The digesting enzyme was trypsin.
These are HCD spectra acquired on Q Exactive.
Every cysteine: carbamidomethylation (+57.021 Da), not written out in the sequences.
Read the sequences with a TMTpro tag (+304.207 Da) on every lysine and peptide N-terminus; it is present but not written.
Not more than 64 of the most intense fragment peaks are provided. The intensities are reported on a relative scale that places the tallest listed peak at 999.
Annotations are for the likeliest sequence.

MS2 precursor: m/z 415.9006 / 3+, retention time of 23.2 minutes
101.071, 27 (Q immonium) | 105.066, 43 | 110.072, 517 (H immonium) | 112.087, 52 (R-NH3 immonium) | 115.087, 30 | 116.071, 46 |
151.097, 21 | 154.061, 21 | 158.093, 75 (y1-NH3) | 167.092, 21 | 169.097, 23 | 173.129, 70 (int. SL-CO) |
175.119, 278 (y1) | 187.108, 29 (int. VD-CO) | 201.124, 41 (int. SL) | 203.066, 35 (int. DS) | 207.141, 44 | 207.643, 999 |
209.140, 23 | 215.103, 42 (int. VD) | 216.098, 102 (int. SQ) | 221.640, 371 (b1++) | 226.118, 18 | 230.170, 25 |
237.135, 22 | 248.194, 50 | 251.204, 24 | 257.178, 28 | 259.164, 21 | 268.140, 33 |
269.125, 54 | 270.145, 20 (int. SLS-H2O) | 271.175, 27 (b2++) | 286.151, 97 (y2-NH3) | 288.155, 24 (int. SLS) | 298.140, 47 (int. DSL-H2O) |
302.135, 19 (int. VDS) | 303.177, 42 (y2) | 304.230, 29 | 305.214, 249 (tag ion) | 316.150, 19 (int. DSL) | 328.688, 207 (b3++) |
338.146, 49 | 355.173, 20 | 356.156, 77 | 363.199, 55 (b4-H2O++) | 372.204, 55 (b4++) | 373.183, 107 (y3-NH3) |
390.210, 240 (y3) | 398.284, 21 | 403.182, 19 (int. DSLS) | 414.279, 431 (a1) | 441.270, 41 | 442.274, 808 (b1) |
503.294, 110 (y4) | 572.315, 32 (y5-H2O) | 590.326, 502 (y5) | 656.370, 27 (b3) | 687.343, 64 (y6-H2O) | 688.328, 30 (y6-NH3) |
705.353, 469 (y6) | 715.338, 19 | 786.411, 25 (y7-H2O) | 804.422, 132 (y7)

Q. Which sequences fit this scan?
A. HVDSLSQR
ID confidence: very strong, 99%

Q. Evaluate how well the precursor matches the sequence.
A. Computed m/z 415.9005, giving +0.1 ppm error.

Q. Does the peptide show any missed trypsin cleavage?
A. No.

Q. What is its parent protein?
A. Septin-9 (SEPTIN9, Q9UHD8), residues 77 to 84.